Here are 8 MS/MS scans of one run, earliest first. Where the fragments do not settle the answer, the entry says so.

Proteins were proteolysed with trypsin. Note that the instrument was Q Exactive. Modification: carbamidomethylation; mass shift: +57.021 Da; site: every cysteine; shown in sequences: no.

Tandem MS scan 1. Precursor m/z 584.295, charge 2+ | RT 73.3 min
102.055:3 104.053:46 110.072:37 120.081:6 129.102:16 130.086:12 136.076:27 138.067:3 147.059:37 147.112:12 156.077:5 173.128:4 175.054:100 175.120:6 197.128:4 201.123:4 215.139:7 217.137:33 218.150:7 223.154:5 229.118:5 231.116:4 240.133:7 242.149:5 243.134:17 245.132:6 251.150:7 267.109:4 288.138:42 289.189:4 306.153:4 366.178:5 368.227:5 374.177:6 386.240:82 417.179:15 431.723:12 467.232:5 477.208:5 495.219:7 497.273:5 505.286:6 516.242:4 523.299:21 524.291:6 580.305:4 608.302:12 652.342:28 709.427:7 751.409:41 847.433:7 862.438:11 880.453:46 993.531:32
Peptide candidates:
#1 (carb)-MLEVEHPAAK (confidence 0.90)
Chemical formula: C50H82N14O16S | Intensity explained: 79%
Peak annotations:
mz,ion
147.112,y1
218.150,y2
289.189,y3
386.240,y4
523.299,y5
652.342,y6
751.409,y7
880.453,y8
993.531,y9
497.273,y9²⁺
175.054,b1
288.138,b2
417.179,b3
129.102,y1-H2O
130.086,y1-NH3
201.123,y2-NH3
368.227,y4-H2O
862.438,y8-H2O
431.723,y8-H2O²⁺
147.059,a1
215.139,internal LE-CO
229.118,internal EV
240.133,internal PAA
243.134,internal LE
267.109,internal EH
306.153,internal HPA
366.178,internal VEH
495.219,internal EVEH
102.055,immonium E
104.053,immonium M
110.072,immonium H

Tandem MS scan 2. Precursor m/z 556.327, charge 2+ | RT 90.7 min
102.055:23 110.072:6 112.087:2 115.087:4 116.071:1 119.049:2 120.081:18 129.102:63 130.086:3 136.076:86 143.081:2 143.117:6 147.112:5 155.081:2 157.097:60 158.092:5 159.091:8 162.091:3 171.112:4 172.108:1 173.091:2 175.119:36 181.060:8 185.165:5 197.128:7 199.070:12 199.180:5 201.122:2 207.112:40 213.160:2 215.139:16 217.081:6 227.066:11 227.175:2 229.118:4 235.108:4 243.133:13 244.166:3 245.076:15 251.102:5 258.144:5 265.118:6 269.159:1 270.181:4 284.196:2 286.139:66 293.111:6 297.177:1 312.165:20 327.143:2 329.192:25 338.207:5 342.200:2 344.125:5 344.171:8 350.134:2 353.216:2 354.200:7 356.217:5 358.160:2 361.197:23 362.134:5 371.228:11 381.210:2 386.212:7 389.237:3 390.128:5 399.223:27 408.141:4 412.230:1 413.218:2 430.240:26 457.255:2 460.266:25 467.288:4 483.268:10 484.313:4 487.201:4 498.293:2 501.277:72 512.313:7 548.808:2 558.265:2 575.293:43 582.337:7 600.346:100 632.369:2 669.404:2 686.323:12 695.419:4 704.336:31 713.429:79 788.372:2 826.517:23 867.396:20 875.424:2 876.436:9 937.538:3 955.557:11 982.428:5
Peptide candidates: unidentified

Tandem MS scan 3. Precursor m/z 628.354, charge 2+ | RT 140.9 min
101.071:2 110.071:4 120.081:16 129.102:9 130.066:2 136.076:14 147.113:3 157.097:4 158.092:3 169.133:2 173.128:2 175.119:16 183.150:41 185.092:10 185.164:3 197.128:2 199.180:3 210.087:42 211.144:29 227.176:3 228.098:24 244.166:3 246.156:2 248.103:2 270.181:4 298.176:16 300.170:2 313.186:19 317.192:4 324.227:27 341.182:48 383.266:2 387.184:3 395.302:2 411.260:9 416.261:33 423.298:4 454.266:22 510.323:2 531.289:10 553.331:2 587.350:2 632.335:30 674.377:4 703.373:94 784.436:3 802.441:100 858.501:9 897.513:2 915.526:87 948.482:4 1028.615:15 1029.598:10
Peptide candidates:
#1 (carb)-SPILVATDVAAR (confidence 0.90)
Chemical formula: C54H94N16O18 | Intensity explained: 82%
Peak annotations:
mz,ion
175.119,y1
246.156,y2
317.192,y3
416.261,y4
531.289,y5
632.335,y6
703.373,y7
802.441,y8
915.526,y9
1028.615,y10
228.098,b2
341.182,b3
454.266,b4
553.331,b5
158.092,y1-NH3
300.170,y3-NH3
784.436,y8-H2O
897.513,y9-H2O
210.087,b2-H2O
313.186,a3
183.150,internal PI-CO
199.180,internal IL-CO
211.144,internal PI
227.176,internal IL
324.227,internal PIL
423.298,internal PILV

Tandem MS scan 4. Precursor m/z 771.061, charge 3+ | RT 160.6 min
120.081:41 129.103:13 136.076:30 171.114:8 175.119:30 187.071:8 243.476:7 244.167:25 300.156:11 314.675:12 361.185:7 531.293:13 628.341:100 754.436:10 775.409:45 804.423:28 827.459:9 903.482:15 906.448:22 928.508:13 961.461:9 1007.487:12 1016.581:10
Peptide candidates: unidentified

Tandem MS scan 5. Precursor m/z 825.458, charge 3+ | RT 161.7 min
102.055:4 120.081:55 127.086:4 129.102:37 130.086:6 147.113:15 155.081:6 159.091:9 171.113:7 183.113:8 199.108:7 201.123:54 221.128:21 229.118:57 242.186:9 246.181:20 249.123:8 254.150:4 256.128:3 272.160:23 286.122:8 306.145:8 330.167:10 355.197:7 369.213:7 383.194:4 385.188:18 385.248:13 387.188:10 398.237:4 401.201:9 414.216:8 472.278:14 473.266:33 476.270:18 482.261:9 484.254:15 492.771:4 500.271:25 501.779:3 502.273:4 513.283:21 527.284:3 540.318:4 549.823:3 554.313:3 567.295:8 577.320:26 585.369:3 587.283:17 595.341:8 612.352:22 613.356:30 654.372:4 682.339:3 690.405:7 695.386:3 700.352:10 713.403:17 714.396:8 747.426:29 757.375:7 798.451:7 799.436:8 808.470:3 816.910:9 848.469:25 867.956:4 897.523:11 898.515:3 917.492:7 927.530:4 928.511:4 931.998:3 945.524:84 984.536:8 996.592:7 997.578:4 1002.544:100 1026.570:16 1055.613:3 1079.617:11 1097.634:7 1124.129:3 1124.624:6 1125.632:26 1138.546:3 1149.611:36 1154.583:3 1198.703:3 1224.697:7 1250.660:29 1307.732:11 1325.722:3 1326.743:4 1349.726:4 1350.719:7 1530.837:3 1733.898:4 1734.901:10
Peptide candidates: no reliable match

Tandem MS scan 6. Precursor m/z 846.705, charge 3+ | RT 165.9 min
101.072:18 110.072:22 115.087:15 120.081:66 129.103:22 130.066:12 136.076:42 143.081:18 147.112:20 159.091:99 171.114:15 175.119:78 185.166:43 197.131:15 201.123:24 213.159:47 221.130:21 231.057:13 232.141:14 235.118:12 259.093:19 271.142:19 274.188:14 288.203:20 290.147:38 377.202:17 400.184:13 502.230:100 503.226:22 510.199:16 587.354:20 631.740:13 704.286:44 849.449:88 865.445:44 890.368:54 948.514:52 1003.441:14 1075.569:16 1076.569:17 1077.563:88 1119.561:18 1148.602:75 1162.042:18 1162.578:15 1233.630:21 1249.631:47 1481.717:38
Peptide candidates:
#1 (carb)-VQEVPHEGPMCDLLWSDPDDR (confidence 0.40)
Peak annotations:
mz,ion
175.119,y1
290.147,y2
502.230,y4
704.286,y6
890.368,y7
1003.441,y8
143.081,b1
271.142,b2
400.184,b3
115.087,a1
101.072,immonium Q
110.072,immonium H
159.091,immonium W

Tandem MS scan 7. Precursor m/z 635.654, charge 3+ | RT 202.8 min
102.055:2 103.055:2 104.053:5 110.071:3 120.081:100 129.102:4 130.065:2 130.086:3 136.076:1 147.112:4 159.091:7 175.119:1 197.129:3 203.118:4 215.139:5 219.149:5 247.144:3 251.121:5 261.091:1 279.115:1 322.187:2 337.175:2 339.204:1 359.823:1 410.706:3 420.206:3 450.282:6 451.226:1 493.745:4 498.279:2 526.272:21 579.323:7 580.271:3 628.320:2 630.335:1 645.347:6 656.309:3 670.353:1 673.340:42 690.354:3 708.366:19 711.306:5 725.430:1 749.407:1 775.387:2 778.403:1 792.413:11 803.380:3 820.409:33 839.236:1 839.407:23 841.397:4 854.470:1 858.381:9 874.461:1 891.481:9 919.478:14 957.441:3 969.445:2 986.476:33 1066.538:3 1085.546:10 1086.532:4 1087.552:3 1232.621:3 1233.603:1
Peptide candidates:
#1 (carb)-RAPSAFFVFMEEFRK (confidence 0.75)
Peak annotations:
mz,ion
147.112,y1
450.282,y3
579.323,y4
708.366,y5
839.407,y6
420.206,y6²⁺
986.476,y7
493.745,y7²⁺
1085.546,y8
1232.621,y9
526.272,b5
673.340,b6
337.175,b6²⁺
820.409,b7
410.706,b7²⁺
919.478,b8
1066.538,b9
129.102,y1-H2O
130.086,y1-NH3
969.445,y7-NH3
656.309,b6-NH3
803.380,b7-NH3
498.279,a5
645.347,a6
792.413,a7
891.481,a8
219.149,internal FV-CO
247.144,internal FV
251.121,internal FM-CO
261.091,internal ME
279.115,internal FM
102.055,immonium E
104.053,immonium M
120.081,immonium F

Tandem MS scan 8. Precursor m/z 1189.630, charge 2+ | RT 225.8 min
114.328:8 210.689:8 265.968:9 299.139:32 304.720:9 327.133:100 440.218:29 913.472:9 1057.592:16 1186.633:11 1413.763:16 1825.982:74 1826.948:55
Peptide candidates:
#1 YYILPDSLNLETLLVED(me)TPR (confidence 0.25)
#2 YYILPDSLNLETLLVE(me)DTPR (confidence 0.10)
Positional isomers that this scan does not fully resolve.
Peak annotations under the best match:
mz,ion
1057.592,y9
1186.633,y10
1413.763,y12
1825.982,y16
913.472,y16²⁺
327.133,b2
440.218,b3
299.139,a2